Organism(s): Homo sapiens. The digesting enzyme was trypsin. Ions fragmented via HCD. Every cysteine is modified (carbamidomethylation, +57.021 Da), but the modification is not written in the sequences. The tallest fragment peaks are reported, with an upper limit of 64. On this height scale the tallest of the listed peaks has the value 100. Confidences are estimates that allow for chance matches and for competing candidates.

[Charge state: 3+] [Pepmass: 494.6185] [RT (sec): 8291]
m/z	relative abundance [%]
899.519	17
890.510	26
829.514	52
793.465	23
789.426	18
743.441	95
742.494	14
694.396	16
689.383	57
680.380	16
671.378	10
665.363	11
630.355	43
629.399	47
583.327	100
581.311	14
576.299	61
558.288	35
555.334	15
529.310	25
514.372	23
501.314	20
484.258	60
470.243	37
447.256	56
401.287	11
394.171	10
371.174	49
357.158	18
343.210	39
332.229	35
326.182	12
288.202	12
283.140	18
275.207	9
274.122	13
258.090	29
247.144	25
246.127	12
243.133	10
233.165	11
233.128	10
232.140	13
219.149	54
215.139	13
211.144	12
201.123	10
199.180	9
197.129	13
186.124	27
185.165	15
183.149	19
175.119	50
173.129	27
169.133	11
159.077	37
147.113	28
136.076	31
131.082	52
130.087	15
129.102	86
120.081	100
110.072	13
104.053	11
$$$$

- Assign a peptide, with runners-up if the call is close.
  VPCILPIIEN[Deamidated]GKK
ID confidence: secure, 98%

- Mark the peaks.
  129.102 is y1-18, 130.087 is y1-17, 147.113 is y1, 169.133 is a2, 197.129 is b2, 275.207 is y2, 332.229 is y3, 357.158 is b3, 371.174 is int PCI, 447.256 is y4, 470.243 is b4, 484.258 is int PCIL, 555.334 is a5, 558.288 is y5-18, 576.299 is y5, 581.311 is int PCILP, 583.327 is b5, 671.378 is y6-18, 680.380 is b6, 689.383 is y6, 694.396 is int PCILPI, 793.465 is b7, 899.519 is y8

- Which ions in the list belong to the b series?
  b2, b3, b4, b5, b6 and b7.

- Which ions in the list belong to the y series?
  y1, y2, y3, y4, y5, y6 and y8.

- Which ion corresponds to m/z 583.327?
  The peak at m/z 583.327 comes from b5, that is, the first 5 residues (VPCIL), charge 1+.